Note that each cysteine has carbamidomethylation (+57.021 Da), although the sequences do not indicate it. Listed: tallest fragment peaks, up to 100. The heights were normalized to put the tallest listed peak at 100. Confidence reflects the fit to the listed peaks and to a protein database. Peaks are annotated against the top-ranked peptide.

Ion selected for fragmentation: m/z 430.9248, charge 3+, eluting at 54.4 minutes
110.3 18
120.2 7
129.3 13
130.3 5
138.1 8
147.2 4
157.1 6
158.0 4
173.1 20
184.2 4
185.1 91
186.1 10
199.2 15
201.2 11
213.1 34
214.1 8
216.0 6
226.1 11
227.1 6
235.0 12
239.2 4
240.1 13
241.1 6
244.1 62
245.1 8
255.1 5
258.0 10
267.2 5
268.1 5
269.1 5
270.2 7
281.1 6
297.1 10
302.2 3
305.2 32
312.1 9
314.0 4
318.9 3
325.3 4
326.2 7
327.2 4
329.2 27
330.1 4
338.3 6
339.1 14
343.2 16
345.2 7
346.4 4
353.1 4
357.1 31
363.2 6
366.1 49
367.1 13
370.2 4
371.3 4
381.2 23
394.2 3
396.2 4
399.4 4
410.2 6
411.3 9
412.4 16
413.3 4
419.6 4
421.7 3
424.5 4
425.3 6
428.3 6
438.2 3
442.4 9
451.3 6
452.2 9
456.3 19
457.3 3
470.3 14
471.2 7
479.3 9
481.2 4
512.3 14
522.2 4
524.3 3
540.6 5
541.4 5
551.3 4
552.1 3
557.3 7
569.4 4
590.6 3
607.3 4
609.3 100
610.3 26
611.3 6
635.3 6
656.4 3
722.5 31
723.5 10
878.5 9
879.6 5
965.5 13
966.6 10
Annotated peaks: 244.1 y2 | 381.2 y3 | 512.3 y4 | 609.3 y5 | 305.2 y5++ | 722.5 y6 | 411.3 y7++ | 878.5 y8 | 965.5 y9 | 213.1 b2 | 326.2 b3 | 470.3 b5 | 569.4 b6 | 524.3 b10++ | 226.1 y2-H2O | 363.2 y3-H2O | 452.2 b5-H2O | 551.3 b6-H2O | 185.1 a2 | 610.3 y5 M+1 | 723.5 y6 M+1 | 879.6 y8 M+1 | 966.6 y9 M+1
Call: VILSGVLPMHPK (confident)
Bond coverage: 9 of 11
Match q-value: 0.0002
From protein: DNA-directed RNA polymerase subunit beta' (rpoC, A9W8N9)
Species: Methylorubrum extorquens
Order taken from the database: V1-I2, P11-K12

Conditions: The sample is from Methylorubrum extorquens PA1. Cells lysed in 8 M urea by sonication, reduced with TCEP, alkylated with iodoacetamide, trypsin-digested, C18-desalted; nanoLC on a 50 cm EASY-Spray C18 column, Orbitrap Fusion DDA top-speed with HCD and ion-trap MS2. The sample: strain: PA1; material: bacterial cells; setting: in planta (Arabidopsis thaliana phyllosphere). Protein cleavage by trypsin. Acquired on Orbitrap Fusion with HCD. Expect fragment mass errors of up to 0.5 m/z.